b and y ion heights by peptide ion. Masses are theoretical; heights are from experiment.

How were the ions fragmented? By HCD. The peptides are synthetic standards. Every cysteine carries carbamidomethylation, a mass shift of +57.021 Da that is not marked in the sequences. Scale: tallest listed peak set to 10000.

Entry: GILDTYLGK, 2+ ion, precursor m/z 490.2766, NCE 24
147.1128   79 <y1>
171.1128   3223 <b2>
204.1343   609 <y2>
284.1969   772 <b3>
317.2183   323 <y3>
399.2238   162 <b4>
405.2238   2255 <y7(2+)>
461.7658   162 <y8(2+)>
480.2816   352 <y4>
500.2715   97 <b5>
581.3293   1421 <y5>
663.3348   142 <b6>
696.3563   4753 <y6>
776.4189   112 <b7>
809.4404   10000 <y7>
833.4404   14 <b8>

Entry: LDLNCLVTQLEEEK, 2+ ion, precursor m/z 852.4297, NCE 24
229.1183   1020 <b2>
276.1554   594 <y2>
342.2024   840 <b3>
405.1980   1274 <y3>
456.2453   1110 <b4>
534.2406   2278 <y4>
616.2759   1431 <b5>
624.8107   653 <y10(2+)>
647.3246   1460 <y5>
681.8321   673 <y11(2+)>
729.3600   1398 <b6>
738.3741   1777 <y12(2+)>
775.3832   1129 <y6>
828.4284   1581 <b7>
876.4309   10000 <y7>
929.4761   625 <b8>
975.4993   5938 <y8>
1088.5834   4253 <y9>
1170.6188   689 <b10>
1248.6140   3547 <y10>
1362.6570   2163 <y11>
1475.7410   470 <y12>

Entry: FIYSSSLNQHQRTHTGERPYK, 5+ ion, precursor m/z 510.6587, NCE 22
147.1128   63 <y1>
261.1598   857 <b2>
424.2231   53 <b3>
458.2408   125 <y11(3+)>
503.9272   47 <y12(3+)>
511.2551   10000 <b4>
546.6133   51 <y13(3+)>
584.6277   210 <y14(3+)>
619.9712   396 <b16(3+)>
622.3223   86 <y15(3+)>
651.3330   460 <y16(3+)>
680.3437   1532 <y17(3+)>
709.3544   1053 <y18(3+)>

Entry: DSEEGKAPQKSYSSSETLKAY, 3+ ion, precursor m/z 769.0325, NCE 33
182.0812   7520 <y1>
203.0663   7412 <b2>
253.1183   5625 <y2>
332.1089   5112 <b3>
381.2133   10000 <y3>
407.6825   230 <b8(2+)>
461.1514   3499 <b4>
494.2973   1431 <y4>
518.1729   1725 <b5>
574.7772   121 <y10(2+)>
579.2753   1941 <b11(2+)>
595.3450   1004 <y5>
646.2679   2057 <b6>
660.8069   579 <b12(2+)>
682.3406   547 <y12(2+)>
717.3050   7539 <b7>
724.3876   512 <y6>
747.8390   272 <b14(2+)>
794.8963   1001 <y14(2+)>
811.4196   530 <y7>
814.3577   533 <b8>
830.4149   673 <y15(2+)>
855.8763   642 <b16(2+)>
906.4001   1073 <b17(2+)>
922.9731   601 <y17(2+)>
942.4163   1737 <b9>
962.9421   515 <b18(2+)>
985.4836   1376 <y9>
987.4944   601 <y18(2+)>
1070.5112   510 <b10>
1148.5470   1023 <y10>
1157.5433   169 <b11>
1235.5790   865 <y11>

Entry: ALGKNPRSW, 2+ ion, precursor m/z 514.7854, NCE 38
185.1284   1398 <b2>
205.0972   264 <y1>
242.1499   201 <b3>
292.1292   300 <y2>
330.1666   29 <y5(2+)>
369.2245   99 <b7(2+)>
370.2449   111 <b4>
394.2141   873 <y6(2+)>
412.7405   73 <b8(2+)>
422.7249   1564 <y7(2+)>
448.2303   318 <y3>
479.2669   1100 <y8(2+)>
484.2878   535 <b5>
545.2831   7324 <y4>
659.3260   8174 <y5>
737.4417   54 <b7>
787.4210   1204 <y6>
844.4424   10000 <y7>
957.5265   398 <y8>

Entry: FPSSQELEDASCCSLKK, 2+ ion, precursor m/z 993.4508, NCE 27
147.1128   2214 <y1>
275.2078   2905 <y2>
547.2511   1689 <b5>
676.2937   2122 <b6>
784.3582   2507 <y13(2+)>
789.3777   1672 <b7>
827.8742   2229 <y14(2+)>
871.3902   2935 <y15(2+)>
882.4172   2830 <y7>
918.4203   2476 <b8>
919.9166   10000 <y16(2+)>
953.4543   6577 <y8>
1033.4473   1793 <b9>
1068.4812   6240 <y9>
1197.5238   4551 <y10>
1310.6079   5571 <y11>
1439.6505   4207 <y12>

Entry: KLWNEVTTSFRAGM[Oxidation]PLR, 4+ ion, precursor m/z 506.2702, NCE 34
175.1190   6997 <y1>
193.1315   312 <y3(2+)>
242.1863   825 <b2>
288.2030   1986 <y2>
385.2558   6255 <y3>
408.7291   527 <y7(2+)>
428.2656   466 <b3>
482.2633   1619 <y8(2+)>
525.7793   4559 <y9(2+)>
542.3085   915 <b4>
576.3032   5287 <y10(2+)>
589.3126   696 <y5>
626.8270   10000 <y11(2+)>
660.3497   1109 <y6>
671.3511   5597 <b5>
676.3612   1052 <y12(2+)>
681.8619   386 <b11(2+)>
770.4196   1186 <b6>

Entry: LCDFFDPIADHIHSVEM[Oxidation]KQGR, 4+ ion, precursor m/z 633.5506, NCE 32
175.1190   521 <y1>
232.1404   424 <y2>
244.6506   105 <y4(2+)>
274.1220   3647 <b2>
318.1683   410 <y5(2+)>
360.1990   804 <y3>
382.6896   139 <y6(2+)>
389.1489   2429 <b3>
446.5630   233 <y11(3+)>
475.7398   375 <y8(2+)>
488.2939   479 <y4>
508.5843   387 <y13(3+)>
536.2173   599 <b4>
544.2693   1047 <y9(2+)>
546.2790   383 <y14(3+)>
578.6299   5317 <y15(3+)>
600.8113   346 <y10(2+)>
616.9722   1088 <y16(3+)>
635.3293   648 <y5>
665.9950   462 <y17(3+)>
669.3408   2412 <y11(2+)>
683.2858   198 <b5>
715.0178   175 <y18(3+)>
726.8542   1411 <y12(2+)>
753.3602   798 <y19(3+)>
762.3728   5205 <y13(2+)>
764.3719   768 <y6>
798.3127   770 <b6>
806.7037   209 <y20(3+)>
818.9149   1448 <y14(2+)>
863.4404   442 <y7>
867.4412   10000 <y15(2+)>
924.9547   3208 <y16(2+)>
950.4724   1080 <y8>
998.4889   2097 <y17(2+)>
1072.0231   590 <y18(2+)>
1087.5312   1626 <y9>
1200.6154   325 <y10>
1337.6743   129 <y11>

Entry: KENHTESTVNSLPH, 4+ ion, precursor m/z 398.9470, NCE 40
127.0684   56 <y2(2+)>
156.0768   9946 <y1>
247.1172   103 <b6(3+)>
253.1295   10000 <y2>
255.1270   452 <b4(2+)>
258.1448   125 <b2>
305.6508   635 <b5(2+)>
366.2136   323 <y3>
370.1721   1289 <b6(2+)>
413.6881   699 <b7(2+)>
453.2456   518 <y4>
509.2467   1230 <b4>
567.2885   275 <y5>
610.2944   277 <b5>
739.3369   329 <b6>
826.3690   226 <b7>
927.4166   202 <b8>

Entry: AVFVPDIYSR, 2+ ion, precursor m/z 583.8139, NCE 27
171.1128   1542 <b2>
175.1190   63 <y1>
262.1510   57 <y2>
318.1812   5117 <b3>
375.6927   2688 <y6(2+)>
417.2496   626 <b4>
425.2269   397 <y7(2+)>
498.7611   30 <y8(2+)>
514.3024   15 <b5>
538.2984   787 <y4>
653.3253   213 <y5>
750.3781   10000 <y6>
849.4465   1065 <y7>
996.5149   2089 <y8>
1095.5834   14 <y9>

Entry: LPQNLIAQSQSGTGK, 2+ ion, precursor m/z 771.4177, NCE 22
147.1128   139 <y1>
204.1343   897 <y2>
211.1441   663 <b2>
305.1819   357 <y3>
339.2027   432 <b3>
362.2034   620 <y4>
449.2354   1003 <y5>
453.2456   1443 <b4>
566.3297   3770 <b5>
577.2940   597 <y6>
664.3260   2837 <y7>
666.3493   2537 <y13(2+)>
679.4138   3657 <b6>
714.8757   10000 <y14(2+)>
750.4509   1256 <b7>
792.3846   2302 <y8>
863.4218   7100 <y9>
878.5094   1012 <b8>
976.5058   5356 <y10>
1089.5898   1316 <y11>
1093.6000   342 <b10>
1180.6321   303 <b11>
1203.6328   1849 <y12>
1331.6914   1155 <y13>
1338.7012   551 <b13>

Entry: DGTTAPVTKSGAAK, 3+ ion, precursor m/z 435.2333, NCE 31
145.0972   819 <y3(2+)>
147.1128   948 <y1>
173.0557   925 <b2>
218.1499   434 <y2>
274.1034   469 <b3>
281.1714   257 <y6(2+)>
289.1870   88 <y3>
331.6952   405 <y7(2+)>
346.2085   438 <y4>
381.2294   363 <y8(2+)>
429.7558   10000 <y9(2+)>
433.2405   2368 <y5>
465.2744   3123 <y10(2+)>
515.7982   1164 <y11(2+)>
561.3355   1012 <y6>
566.3220   341 <y12(2+)>
579.2935   39 <b13(2+)>
594.8328   108 <y13(2+)>
662.3832   3118 <y7>
761.4516   1050 <y8>
858.5043   2360 <y9>
929.5414   202 <y10>

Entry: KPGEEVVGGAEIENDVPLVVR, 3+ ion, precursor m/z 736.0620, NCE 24
175.1190   650 <y1>
226.1550   205 <b2>
274.1874   893 <y2>
292.2000   1440 <y5(2+)>
341.7342   228 <y6(2+)>
373.2558   370 <y3>
412.2191   206 <b4>
462.7429   289 <b10(2+)>
520.7904   409 <y9(2+)>
527.2642   2627 <b11(2+)>
577.3324   433 <y10(2+)>
583.3926   10000 <y5>
583.8062   1483 <b12(2+)>
640.3301   558 <b6>
648.3275   1115 <b13(2+)>
682.4610   2107 <y6>
705.3490   498 <b14(2+)>
739.3985   939 <b7>
762.8625   2426 <b15(2+)>
796.4199   458 <b8>
797.4880   1506 <y7>
812.3967   607 <b16(2+)>
853.4414   566 <b9>
897.9835   456 <y17(2+)>
911.5309   3396 <y8>
924.4785   1458 <b10>
991.0154   505 <y19(2+)>
1016.5335   396 <b20(2+)>
1039.5419   247 <y20(2+)>
1040.5735   2637 <y9>
1053.5211   4324 <b11>
1153.6576   442 <y10>
1166.6052   1292 <b12>

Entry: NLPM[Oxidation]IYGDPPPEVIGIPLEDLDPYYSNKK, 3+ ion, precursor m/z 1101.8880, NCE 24
228.1343   402 <b2>
275.2078   51 <y2>
325.1870   297 <b3>
389.2507   102 <y3>
450.2347   475 <y7(2+)>
472.2224   437 <b4>
476.2827   271 <y4>
564.2902   146 <y9(2+)>
585.3065   1074 <b5>
621.8037   78 <y10(2+)>
639.3461   202 <y5>
686.3250   99 <y11(2+)>
748.3698   1094 <b6>
791.3934   3254 <y13(2+)>
805.3913   432 <b7>
847.9354   104 <y14(2+)>
876.4462   406 <y15(2+)>
899.4622   2312 <y7>
920.4182   1099 <b8>
932.9882   297 <y16(2+)>
1014.4891   323 <y8>
1017.4710   75 <b9>
1095.5701   175 <y19(2+)>
1114.5238   158 <b10>
1127.5731   229 <y9>
1144.0964   617 <y20(2+)>
1192.6228   10000 <y21(2+)>
1242.6001   184 <y10>
1250.1364   354 <y22(2+)>
1278.6471   1210 <y23(2+)>
1340.6191   78 <b12>
1360.1787   1299 <y24(2+)>
1371.6427   200 <y11>
1416.7207   480 <y25(2+)>
1439.6875   90 <b13>
1484.7268   138 <y12>
1538.7648   420 <y27(2+)>
1552.7716   67 <b14>
1581.7795   2539 <y13>
1609.7931   92 <b15>
1722.8771   228 <b16>
1751.8850   312 <y15>
1864.9691   81 <y16>